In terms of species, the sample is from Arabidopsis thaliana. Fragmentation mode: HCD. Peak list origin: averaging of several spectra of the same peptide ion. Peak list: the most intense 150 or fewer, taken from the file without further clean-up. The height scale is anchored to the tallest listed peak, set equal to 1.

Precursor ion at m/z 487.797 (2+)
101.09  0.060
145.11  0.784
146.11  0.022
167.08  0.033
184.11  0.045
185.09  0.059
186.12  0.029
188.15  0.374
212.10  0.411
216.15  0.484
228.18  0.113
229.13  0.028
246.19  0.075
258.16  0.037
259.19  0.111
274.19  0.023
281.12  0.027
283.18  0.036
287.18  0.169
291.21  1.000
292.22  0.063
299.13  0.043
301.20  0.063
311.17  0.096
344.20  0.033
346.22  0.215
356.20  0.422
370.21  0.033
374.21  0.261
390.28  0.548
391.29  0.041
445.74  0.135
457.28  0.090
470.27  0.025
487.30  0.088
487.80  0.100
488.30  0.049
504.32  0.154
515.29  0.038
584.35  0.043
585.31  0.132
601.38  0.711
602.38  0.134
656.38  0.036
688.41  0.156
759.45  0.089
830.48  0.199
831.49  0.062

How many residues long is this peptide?
7 residues long.

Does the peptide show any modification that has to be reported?
Yes, namely an iTRAQ 4-plex tag on the N-terminus and an iTRAQ 4-plex tag on K7.

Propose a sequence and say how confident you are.
(+144.10)-AASPNVK(+144.10) [very strong, 99%]

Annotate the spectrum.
[(291.21, "y_1"), (390.28, "y_2"), (504.32, "y_3"), (601.38, "y_4"), (688.41, "y_5"), (759.45, "y_6"), (216.15, "b_1"), (287.18, "b_2"), (374.21, "b_3"), (585.31, "b_5"), (274.19, "y_1-NH3"), (584.35, "y_4-NH3"), (356.20, "b_3-H2O"), (188.15, "a_1"), (259.19, "a_2"), (346.22, "a_3"), (487.80, "p++"), (167.08, "internal-SP-H2O"), (184.11, "internal-PN-CO"), (185.09, "internal-SP"), (212.10, "internal-PN"), (281.12, "internal-SPN-H2O"), (299.13, "internal-SPN"), (311.17, "internal-PNV"), (145.11, "tag ion"), (146.11, "tag ion 13C"), (292.22, "y_1 13C"), (391.29, "y_2 13C"), (488.30, "p++ 13C"), (602.38, "y_4 13C")]

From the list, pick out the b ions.
b1, b2, b3 and b5.